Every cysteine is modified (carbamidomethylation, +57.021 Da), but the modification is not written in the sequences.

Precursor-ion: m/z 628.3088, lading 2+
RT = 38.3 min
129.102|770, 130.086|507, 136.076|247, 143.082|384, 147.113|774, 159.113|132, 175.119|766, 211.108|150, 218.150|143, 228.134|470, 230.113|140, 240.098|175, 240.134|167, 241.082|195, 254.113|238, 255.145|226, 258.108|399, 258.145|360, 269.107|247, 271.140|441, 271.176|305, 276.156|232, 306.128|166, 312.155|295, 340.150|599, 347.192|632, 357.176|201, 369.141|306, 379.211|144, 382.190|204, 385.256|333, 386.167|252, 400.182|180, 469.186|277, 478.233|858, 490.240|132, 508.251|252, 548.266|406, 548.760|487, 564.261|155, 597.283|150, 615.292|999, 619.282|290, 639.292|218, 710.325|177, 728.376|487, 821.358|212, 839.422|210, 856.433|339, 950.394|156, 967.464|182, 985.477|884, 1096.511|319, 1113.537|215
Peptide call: [Carbamyl]-VQEQLHMAEK, confident, 99%
Mods: carbamylation on the N-terminus; Elemental formula: C52H86N16O18S; Monoisotopic mass: 1254.6027 Da; Precursor error: +0.3 ppm; Matched intensity: 66%; Source protein: Leucine zipper transcription factor-like protein 1 (LZTFL1, Q9NQ48); Protein positions: 250-259; Measured neutral mass: 1254.603 Da
Fragment assignments: 129.10: y1-H2O | 130.09: y1-NH3 | 143.08: b1 | 147.11: y1 | 230.11: internal-QE-CO | 240.10: internal-QE-H2O | 254.11: b2-NH3 | 258.11: internal-QE | 258.15: y2-H2O | 269.11: internal-HM | 271.14: b2 | 276.16: y2 | 347.19: y3 | 379.21: internal-QLH | 382.19: internal-LHM | 386.17: internal-QEQ | 400.18: b3 | 469.19: internal-HMAE | 478.23: y4 | 508.25: internal-EQLH | 548.27: y9-H2O++ | 548.76: y9-NH3++ | 597.28: y5-H2O | 615.29: y5 | 728.38: y6 | 856.43: y7 | 967.46: y8-H2O | 985.48: y8 | 1096.51: y9-NH3 | 1113.54: y9

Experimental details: The sample is from Homo sapiens. Sample conditions: clinical group: histologically normal; time: adult; material: CD4+ T cells; extract: basic reversed-phase peptide fractionation; method: basic reversed-phase fractionation, LTQ Orbitrap Elite; fraction: 22. The protein sample was treated with trypsin for digestion. The fragmentation method was HCD.